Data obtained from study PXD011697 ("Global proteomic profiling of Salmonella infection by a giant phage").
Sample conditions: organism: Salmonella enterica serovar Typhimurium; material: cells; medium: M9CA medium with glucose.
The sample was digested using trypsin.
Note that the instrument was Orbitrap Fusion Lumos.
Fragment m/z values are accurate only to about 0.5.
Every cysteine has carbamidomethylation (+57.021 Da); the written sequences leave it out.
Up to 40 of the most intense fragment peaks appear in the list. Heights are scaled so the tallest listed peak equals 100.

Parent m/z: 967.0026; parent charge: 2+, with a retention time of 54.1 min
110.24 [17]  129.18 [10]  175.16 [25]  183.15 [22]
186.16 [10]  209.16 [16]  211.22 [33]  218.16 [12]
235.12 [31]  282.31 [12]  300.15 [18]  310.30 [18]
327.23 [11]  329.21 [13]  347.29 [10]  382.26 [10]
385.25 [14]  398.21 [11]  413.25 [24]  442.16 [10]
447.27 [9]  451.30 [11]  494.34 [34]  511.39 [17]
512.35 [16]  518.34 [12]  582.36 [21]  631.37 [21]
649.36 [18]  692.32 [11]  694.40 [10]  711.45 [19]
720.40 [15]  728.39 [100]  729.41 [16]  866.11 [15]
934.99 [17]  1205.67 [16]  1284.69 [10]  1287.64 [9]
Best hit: MAPLVHALEKDPHFEAK 99%
Calculated monoisotopic mass: 1931.9928 Da; Error: -1.1 ppm; Explained intensity: 57%; Cleavages seen: 9 of 16; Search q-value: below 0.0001; Neutral mass: 1931.991 Da
Identified fragments:
110.24 [17](immonium H)  129.18 [10](y1-18)  175.16 [25](a2)  183.15 [22](unassigned)
186.16 [10](unassigned)  209.16 [16](unassigned)  211.22 [33](unassigned)  218.16 [12](y2)
235.12 [31](unassigned)  282.31 [12](unassigned)  300.15 [18](b3)  310.30 [18](unassigned)
327.23 [11](unassigned)  329.21 [13](y3-18)  347.29 [10](y3)  382.26 [10](unassigned)
385.25 [14](a4)  398.21 [11](unassigned)  413.25 [24](b4)  442.16 [10](unassigned)
447.27 [9](unassigned)  451.30 [11](unassigned)  494.34 [34](y4 or b5-18)  511.39 [17](unassigned)
512.35 [16](b5)  518.34 [12](unassigned)  582.36 [21](unassigned)  631.37 [21](y5 or b6-18)
649.36 [18](b6)  692.32 [11](a7)  694.40 [10](unassigned)  711.45 [19](unassigned)
720.40 [15](b7)  728.39 [100](y6)  729.41 [16](y6 isotope)  866.11 [15](y15^2)
934.99 [17](unassigned)  1205.67 [16](b11)  1284.69 [10](y11)  1287.64 [9](unassigned)